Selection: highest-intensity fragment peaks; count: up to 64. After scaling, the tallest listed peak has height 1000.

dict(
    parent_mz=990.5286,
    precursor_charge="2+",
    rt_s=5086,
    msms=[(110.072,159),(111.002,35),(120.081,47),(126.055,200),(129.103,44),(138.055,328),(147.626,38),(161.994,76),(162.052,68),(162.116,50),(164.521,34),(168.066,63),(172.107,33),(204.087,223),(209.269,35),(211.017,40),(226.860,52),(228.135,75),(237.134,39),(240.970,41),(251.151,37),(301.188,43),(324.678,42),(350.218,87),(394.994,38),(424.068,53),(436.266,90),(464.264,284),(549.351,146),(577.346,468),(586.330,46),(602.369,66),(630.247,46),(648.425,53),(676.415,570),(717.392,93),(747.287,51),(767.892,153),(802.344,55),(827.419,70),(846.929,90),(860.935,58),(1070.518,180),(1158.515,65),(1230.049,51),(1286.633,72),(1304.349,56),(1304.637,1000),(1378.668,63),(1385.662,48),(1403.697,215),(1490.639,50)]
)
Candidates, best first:
#1 LNVHLVPHTHDDVGWLK (0.99)
Formula: C91H138N26O24
Monoisotopic mass: 1979.0377 Da
Error: +2.5 ppm
Explained intensity: 65%
Measured neutral mass: 1979.043 Da
Order taken from the database: L1-N2, P7-H8, T9-D11, V13-G14, L16-K17
Fragment matches: 602.369 y(5), 717.392 y(6), 1070.518 y(9), 1304.637 y(11), 1403.697 y(12), 827.419 y(14) 2+, 228.135 b(2), 464.264 b(4), 577.346 b(5), 676.415 b(6), 1378.668 b(12), 767.892 b(14) 2+, 860.935 b(15) 2+, 129.103 y(1)-H2O, 1286.633 y(11)-H2O, 436.266 a(4), 549.351 a(5), 237.134 internal-VH, 251.151 internal-HL, 350.218 internal-VHL, 110.072 imm H

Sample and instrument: The origin of the sample is Rosa x damascena. The sample: material: stem cell-derived exosome; extract: SDS-PAGE in-gel tryptic digest. Protease used: trypsin. Analysis was carried out on Q Exactive.